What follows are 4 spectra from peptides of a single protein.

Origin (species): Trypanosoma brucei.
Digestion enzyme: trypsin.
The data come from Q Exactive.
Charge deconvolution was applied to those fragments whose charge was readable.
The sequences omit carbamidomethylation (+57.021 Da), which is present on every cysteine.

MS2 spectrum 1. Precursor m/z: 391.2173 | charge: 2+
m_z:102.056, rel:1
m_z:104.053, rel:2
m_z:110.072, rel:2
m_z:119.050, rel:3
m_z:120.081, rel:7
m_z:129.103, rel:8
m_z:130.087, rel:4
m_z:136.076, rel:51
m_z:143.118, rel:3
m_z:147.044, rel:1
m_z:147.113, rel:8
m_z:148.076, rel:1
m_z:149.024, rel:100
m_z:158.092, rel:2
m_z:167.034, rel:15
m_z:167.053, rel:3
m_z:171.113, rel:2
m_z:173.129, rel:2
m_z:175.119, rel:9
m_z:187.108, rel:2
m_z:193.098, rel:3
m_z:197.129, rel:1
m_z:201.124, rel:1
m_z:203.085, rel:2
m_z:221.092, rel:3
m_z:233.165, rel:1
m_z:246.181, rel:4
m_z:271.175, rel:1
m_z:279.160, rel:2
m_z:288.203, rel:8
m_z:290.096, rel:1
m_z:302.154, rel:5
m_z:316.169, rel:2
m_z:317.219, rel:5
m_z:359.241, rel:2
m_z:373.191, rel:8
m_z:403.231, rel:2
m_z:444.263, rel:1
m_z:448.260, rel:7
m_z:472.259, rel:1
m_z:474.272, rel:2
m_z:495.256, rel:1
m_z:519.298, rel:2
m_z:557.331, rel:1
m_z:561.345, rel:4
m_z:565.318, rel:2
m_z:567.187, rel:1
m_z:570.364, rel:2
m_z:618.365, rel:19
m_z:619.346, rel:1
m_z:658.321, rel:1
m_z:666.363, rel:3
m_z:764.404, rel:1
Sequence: YGIMAVK - 0.99
Peaks accounted for: 104.053 is M immonium | 129.103 is y1-H2O | 130.087 is y1-NH3 | 136.076 is Y immonium | 147.113 is y1 | 193.098 is a2 | 221.092 is b2 | 246.181 is y2 | 302.154 is internal GIM | 316.169 is b3-H2O | 317.219 is y3 | 373.191 is internal GIMA | 448.260 is y4 | 561.345 is y5 | 618.365 is y6

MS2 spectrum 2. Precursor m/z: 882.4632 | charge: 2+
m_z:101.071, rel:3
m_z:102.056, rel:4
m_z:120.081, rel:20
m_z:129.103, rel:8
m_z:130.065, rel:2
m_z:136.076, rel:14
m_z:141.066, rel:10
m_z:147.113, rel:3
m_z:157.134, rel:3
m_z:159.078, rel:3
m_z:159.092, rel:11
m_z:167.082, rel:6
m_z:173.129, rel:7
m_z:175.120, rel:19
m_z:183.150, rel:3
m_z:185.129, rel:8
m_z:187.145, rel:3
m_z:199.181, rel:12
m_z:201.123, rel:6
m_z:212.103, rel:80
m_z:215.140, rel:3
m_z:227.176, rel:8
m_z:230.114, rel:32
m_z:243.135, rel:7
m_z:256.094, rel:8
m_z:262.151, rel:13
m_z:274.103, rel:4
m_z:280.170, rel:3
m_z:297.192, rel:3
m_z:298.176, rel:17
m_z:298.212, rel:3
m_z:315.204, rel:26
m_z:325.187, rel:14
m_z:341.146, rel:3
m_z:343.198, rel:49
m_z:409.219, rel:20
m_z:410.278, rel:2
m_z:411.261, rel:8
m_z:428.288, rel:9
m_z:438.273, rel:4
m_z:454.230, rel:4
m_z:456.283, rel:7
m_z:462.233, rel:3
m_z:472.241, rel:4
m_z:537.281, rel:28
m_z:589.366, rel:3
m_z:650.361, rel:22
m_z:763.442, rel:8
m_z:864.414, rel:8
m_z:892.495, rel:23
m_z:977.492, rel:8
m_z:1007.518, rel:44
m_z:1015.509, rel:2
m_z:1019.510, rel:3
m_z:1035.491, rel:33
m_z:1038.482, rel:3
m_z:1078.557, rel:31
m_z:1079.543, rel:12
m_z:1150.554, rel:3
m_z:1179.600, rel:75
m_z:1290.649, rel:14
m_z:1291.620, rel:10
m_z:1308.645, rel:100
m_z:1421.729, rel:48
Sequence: GTALIETADELLQFSR - 0.99
Peaks accounted for: 101.071 is Q immonium | 102.056 is E immonium | 120.081 is F immonium | 141.066 is b2-H2O | 157.134 is internal AL-CO | 159.078 is b2 | 175.120 is y1 | 185.129 is internal AL | 199.181 is internal LI-CO | 212.103 is b3-H2O | 215.140 is internal IE-CO | 227.176 is internal LI | 230.114 is b3 | 243.135 is internal IE | 262.151 is y2 | 298.212 is internal ALI | 315.204 is a4 | 325.187 is b4-H2O | 343.198 is b4 | 409.219 is y3 | 428.288 is a5 | 438.273 is b5-H2O | 456.283 is b5 | 537.281 is y4 | 650.361 is y5 | 763.442 is y6 | 892.495 is y7 | 1007.518 is y8 | 1078.557 is y9 | 1179.600 is y10 | 1290.649 is y11-H2O | 1291.620 is y11-NH3 | 1308.645 is y11 | 1421.729 is y12

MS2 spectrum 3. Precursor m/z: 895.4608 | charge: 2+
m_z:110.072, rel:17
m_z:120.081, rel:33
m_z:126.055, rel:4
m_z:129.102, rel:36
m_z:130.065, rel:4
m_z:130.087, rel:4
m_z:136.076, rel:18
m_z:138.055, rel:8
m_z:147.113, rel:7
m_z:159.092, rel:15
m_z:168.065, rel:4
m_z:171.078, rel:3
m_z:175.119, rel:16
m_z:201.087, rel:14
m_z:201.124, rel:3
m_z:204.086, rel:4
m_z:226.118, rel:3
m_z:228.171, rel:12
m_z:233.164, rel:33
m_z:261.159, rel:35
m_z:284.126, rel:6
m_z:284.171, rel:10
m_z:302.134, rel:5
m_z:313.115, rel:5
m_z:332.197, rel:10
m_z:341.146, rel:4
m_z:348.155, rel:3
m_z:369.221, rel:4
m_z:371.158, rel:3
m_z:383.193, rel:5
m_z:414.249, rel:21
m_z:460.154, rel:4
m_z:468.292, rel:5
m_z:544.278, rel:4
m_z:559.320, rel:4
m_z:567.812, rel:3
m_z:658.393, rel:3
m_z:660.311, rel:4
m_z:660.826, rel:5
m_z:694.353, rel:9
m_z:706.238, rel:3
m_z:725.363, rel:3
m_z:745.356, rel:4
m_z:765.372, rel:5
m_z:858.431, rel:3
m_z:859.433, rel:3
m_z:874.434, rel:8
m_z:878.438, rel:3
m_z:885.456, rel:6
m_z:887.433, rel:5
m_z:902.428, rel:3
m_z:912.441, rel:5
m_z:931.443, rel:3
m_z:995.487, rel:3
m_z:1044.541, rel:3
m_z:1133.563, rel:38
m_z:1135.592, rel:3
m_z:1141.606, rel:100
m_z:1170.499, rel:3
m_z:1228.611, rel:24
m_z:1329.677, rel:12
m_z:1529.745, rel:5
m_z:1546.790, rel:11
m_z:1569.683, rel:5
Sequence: LFAETSPGLDQYAIHK - 0.99
Peaks accounted for: 110.072 is H immonium | 120.081 is F immonium | 129.102 is y1-H2O | 130.087 is y1-NH3 | 136.076 is Y immonium | 147.113 is y1 | 201.087 is internal AE | 233.164 is a2 | 261.159 is b2 | 284.126 is internal AET-H2O | 284.171 is y2 | 302.134 is internal AET | 332.197 is b3 | 348.155 is internal FAE | 383.193 is internal PGLD | 468.292 is y4 | 544.278 is b5-H2O | 765.372 is y14^2 | 874.434 is y7 | 1044.541 is y9 | 1141.606 is y10 | 1228.611 is y11 | 1329.677 is y12 | 1529.745 is y14

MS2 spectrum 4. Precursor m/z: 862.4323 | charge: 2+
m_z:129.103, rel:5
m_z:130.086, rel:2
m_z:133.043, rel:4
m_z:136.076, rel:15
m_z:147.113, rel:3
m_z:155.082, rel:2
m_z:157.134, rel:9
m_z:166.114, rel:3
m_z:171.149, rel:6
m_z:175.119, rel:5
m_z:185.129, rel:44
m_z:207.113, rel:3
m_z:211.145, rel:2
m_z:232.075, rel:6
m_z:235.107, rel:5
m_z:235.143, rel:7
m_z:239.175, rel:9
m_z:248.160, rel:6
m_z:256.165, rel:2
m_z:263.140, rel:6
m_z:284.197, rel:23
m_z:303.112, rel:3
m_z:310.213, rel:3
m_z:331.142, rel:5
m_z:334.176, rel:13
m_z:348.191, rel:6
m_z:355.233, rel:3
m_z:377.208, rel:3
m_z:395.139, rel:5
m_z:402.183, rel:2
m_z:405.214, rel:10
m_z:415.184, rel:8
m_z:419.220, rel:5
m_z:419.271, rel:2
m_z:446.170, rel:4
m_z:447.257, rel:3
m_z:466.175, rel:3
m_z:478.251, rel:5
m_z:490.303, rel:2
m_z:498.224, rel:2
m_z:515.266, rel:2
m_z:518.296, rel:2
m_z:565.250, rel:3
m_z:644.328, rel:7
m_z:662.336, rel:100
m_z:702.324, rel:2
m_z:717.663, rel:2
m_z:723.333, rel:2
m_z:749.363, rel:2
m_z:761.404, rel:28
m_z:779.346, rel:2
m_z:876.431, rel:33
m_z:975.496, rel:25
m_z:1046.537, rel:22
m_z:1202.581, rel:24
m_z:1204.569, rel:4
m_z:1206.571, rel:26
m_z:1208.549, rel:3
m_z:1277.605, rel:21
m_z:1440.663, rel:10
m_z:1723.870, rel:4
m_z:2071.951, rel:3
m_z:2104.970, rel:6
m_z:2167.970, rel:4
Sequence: IAVYACAVDVPSTETK - 0.99
Peaks accounted for: 129.103 is y1-H2O | 130.086 is y1-NH3 | 133.043 is C(cam) immonium | 136.076 is Y immonium | 147.113 is y1 | 157.134 is a2 | 185.129 is b2 | 207.113 is internal YA-CO | 232.075 is internal AC | 235.107 is internal YA | 235.143 is internal VY-CO | 248.160 is y2 | 263.140 is internal VY | 284.197 is b3 | 303.112 is internal ACA | 331.142 is internal CAV | 334.176 is internal AVY | 395.139 is internal YAC | 402.183 is internal ACAV | 405.214 is internal AVYA | 415.184 is internal PSTE | 446.170 is internal CAVD | 447.257 is b4 | 466.175 is internal YACA | 478.251 is y4 | 490.303 is a5 | 518.296 is b5 | 644.328 is y6-H2O | 662.336 is y6 | 749.363 is b7 | 761.404 is y7 | 876.431 is y8 | 975.496 is y9 | 1046.537 is y10 | 1206.571 is y11 | 1277.605 is y12 | 1440.663 is y13

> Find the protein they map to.
CCT-theta (Tb10.6k15.2330, Q38AE5).

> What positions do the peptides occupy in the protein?
IAVYACAVDVPSTETK (234-249), GTALIETADELLQFSR (250-265), YGIMAVK (303-309), LFAETSPGLDQYAIHK (420-435).

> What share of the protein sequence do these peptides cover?
Of 537 residues, they cover 55 (10%).